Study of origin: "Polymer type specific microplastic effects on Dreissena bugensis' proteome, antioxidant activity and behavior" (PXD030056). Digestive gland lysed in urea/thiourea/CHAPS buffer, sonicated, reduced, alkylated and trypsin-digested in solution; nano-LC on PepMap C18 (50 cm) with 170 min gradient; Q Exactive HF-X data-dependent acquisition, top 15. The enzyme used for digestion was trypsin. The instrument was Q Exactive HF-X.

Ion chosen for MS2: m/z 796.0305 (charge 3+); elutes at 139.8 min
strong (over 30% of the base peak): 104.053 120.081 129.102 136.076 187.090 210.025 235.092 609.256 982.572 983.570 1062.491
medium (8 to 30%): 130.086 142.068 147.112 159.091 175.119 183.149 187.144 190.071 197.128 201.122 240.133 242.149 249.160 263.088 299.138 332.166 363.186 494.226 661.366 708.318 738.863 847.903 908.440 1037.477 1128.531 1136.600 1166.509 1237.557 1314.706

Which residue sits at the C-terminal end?
Lysine, i.e. K.

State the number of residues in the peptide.
Length: 21 residues.

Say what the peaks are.
104.053 (imm(M)), 129.102 (y1-H2O), 130.086 (y1-NH3), 147.112 (y1), 235.092 (a2), 263.088 (b2), 363.186 (y3), 494.226 (y4), 609.256 (y5), 708.318 (y6), 908.440 (y8), 1037.477 (y9), 1062.491 (y19++), 1166.509 (y10), 1237.557 (y11)

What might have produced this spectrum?
MMSDLDSLQKAEESLVDMSEK
Certainty: 99%